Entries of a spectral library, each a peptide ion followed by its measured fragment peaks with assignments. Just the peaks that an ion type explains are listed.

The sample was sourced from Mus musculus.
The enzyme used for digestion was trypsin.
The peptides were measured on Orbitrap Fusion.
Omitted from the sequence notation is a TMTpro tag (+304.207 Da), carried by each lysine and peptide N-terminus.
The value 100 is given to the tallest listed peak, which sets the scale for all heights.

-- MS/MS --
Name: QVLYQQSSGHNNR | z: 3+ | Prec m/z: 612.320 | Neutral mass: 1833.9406
m/z	intensità	assegnazione
110.071	9	imm. H
136.076	63	imm. Y
175.119	8	y1
252.109	3	int HN
270.636	4	y4++
272.136	5	y2-NH3
282.121	3	int SGH
292.129	6	int YQ
299.147	5	y5++
305.215	4	cleaved tag
386.178	5	y7++
403.205	9	y3
405.278	11	a1
433.274	80	b1
504.347	13	a2
532.342	100	b2
540.264	4	y4
597.287	12	y5
617.433	9	a3
645.427	58	b3
684.319	13	y6
771.351	29	y7
808.490	11	b4
881.399	6	y8-H2O
882.384	11	y8-NH3
899.410	18	y8
1010.443	16	y9-NH3
1027.468	10	y9
1173.501	4	y10-NH3
1190.534	6	y10
How sure: confident

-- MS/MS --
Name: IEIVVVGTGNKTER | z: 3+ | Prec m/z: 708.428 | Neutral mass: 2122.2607
m/z	intensità	assegnazione
175.119	40	y1
305.216	43	cleaved tag
390.305	31	a1
418.300	67	b1
547.344	100	b2
660.428	91	b3
759.496	74	b4
858.566	41	b5
1166.649	69	y8
1265.720	84	y9
1364.786	67	y10
1463.851	45	y11
How sure: confident

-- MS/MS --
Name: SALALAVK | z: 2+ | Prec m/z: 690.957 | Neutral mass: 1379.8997
m/z	intensità	assegnazione
305.216	24	cleaved tag
392.248	22	b1
451.322	67	y1
463.285	38	b2
548.375	18	a3
550.391	32	y2
576.370	64	b3
621.428	34	y3
647.407	100	b4
734.513	23	y4
760.491	64	b5
805.549	18	y5
831.531	43	b6
930.599	13	b7
How sure: confident

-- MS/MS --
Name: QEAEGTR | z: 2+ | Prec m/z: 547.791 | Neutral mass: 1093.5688
m/z	intensità	assegnazione
158.093	22	y1-NH3
175.119	38	y1
259.141	16	y2-NH3
333.189	100	y3
433.276	21	b1
462.234	13	y4
533.270	47	y5
562.317	28	b2
633.355	28	b3
762.396	16	b4
819.418	13	b5
How sure: confident